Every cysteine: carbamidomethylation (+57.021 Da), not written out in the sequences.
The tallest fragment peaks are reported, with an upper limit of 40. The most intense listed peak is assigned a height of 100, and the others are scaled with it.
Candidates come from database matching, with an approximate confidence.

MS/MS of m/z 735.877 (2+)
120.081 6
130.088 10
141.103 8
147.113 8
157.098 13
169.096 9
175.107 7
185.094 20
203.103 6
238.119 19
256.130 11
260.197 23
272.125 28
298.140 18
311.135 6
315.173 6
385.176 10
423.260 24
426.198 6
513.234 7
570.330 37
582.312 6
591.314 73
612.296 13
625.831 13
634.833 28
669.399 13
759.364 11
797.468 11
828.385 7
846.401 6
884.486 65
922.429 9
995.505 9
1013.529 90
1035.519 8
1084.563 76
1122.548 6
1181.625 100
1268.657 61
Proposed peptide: TTSPAESQVFYLK, almost certain, 99%
Modified residues: none
Molecular formula: C67H103N15O22
Explained intensity: 90%
Backbone bonds with an ion: 11 of 12
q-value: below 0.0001
Residues whose order the peaks leave open: none
Peak labels: imm(F) = 120.081; y1-NH3 = 130.088; int(PA-CO) = 141.103; y1 = 147.113; int(PA) = 169.096; a2 = 175.107; b2-H2O = 185.094; b2 = 203.103; int(SPA-H2O) = 238.119; int(SPA) = 256.130; y2 = 260.197; b3-H2O = 272.125; int(PAE) = 298.140; int(SPAE) = 385.176; y3 = 423.260; int(PAESQ) = 513.234; y4 = 570.330; y10-H2O^2 = 582.312; y10^2 = 591.314; int(PAESQV) = 612.296; y11-H2O^2 = 625.831; y11^2 = 634.833; y5 = 669.399; y6 = 797.468; y7 = 884.486; y8 = 1013.529; y9 = 1084.563; y10 = 1181.625; y11 = 1268.657

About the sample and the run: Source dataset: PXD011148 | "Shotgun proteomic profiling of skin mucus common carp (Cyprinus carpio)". Species: Cyprinus carpio. The sample: material: skin mucus; treatment: Ichthyophthirius multifiliis exposure by cohabitation; time: 1 day post-exposure; group: exposed 1 day. The proteins underwent trypsin digestion. Measurements were performed with TripleTOF 5600 as the instrument.